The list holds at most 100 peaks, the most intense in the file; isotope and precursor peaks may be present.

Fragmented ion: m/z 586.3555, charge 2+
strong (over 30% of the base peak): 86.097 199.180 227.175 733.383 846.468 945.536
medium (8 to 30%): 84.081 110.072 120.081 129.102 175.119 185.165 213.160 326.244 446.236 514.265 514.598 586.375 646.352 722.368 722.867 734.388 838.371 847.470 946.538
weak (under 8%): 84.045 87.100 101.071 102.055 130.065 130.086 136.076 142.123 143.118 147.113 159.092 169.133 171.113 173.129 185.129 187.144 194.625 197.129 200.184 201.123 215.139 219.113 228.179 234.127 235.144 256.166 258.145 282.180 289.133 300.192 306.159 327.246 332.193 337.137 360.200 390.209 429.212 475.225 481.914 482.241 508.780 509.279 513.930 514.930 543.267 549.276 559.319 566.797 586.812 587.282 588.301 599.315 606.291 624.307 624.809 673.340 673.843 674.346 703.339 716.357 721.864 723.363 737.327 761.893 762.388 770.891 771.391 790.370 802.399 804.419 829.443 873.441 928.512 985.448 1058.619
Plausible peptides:
1. IIVISSINGQK	very strong, 99%
Formula: C52H94N14O16 | Intensity explained: 67% | Backbone bonds with an ion: 9 of 10 | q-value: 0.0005 | From protein: Acetoacetyl-CoA reductase (phbB, A0A3G8M1I9) | Location: 129-139 | Precursor neutral mass: 1170.696 Da
Peak assignments: 147.113 -> y1+; 332.193 -> y3+; 446.236 -> y4+; 559.319 -> y5+; 646.352 -> y6+; 733.383 -> y7+; 846.468 -> y8+; 945.536 -> y9+; 1058.619 -> y10+; 227.175 -> b2+; 326.244 -> b3+; 129.102 -> y1-H2O+; 130.086 -> y1-NH3+; 258.145 -> y2-NH3+; 429.212 -> y4-NH3+; 716.357 -> y7-NH3+; 829.443 -> y8-NH3+; 928.512 -> y9-NH3+; 199.180 -> a2+; 173.129 -> internal IS-CO; 185.165 -> internal IV-CO; 201.123 -> internal IS; 213.160 -> internal IV; 282.180 -> internal VIS-H2O; 300.192 -> internal VIS; 84.045 -> Q-NH3 immonium; 84.081 -> K-NH3 immonium; 86.097 -> L/I immonium; 101.071 -> Q immonium; 87.100 -> L/I immonium 13C; 200.184 -> a2+ 13C; 228.179 -> b2+ 13C; 327.246 -> b3+ 13C; 734.388 -> y7+ 13C; 847.470 -> y8+ 13C; 946.538 -> y9+ 13C

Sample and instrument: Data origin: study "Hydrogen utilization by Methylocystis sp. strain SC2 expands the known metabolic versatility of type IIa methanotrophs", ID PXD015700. Organism(s): Methylocystis hydrogenophila. Conditions of this sample: strain: SC2; material: cells. Protease for the digest: trypsin. Measurements were performed with Q Exactive as the instrument.